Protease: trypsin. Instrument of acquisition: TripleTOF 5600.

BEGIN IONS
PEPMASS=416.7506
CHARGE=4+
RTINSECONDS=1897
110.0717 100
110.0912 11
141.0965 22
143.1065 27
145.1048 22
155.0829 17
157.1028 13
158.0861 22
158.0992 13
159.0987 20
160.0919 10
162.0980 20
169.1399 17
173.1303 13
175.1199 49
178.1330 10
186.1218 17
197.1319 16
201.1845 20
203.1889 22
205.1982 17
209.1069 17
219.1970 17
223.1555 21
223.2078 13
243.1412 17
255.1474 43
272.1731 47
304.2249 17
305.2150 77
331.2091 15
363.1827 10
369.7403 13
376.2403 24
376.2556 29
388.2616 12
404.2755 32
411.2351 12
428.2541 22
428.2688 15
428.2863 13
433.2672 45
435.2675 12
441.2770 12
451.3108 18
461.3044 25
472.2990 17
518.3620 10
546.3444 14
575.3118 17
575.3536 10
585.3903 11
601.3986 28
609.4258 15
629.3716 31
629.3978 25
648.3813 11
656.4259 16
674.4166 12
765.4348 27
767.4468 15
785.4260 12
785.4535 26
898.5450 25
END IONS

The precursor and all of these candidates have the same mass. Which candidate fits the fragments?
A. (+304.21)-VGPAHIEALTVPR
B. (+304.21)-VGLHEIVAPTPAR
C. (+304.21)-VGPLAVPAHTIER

(+304.21)-VGPAHIEALTVPR, choice A. b and y ions matched to peaks: 8 for A, 3 for B and 3 for C.

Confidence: firm
Marked peaks: [(110.0717, "imm H"), (175.1199, "y1"), (186.1218, "y3++"), (255.1474, "y2-NH3"), (272.1731, "y2"), (305.2150, "cleaved tag"), (404.2755, "b1"), (461.3044, "b2"), (601.3986, "a4"), (629.3978, "b4"), (767.4468, "y7-H2O"), (785.4535, "y7"), (898.5450, "y8")]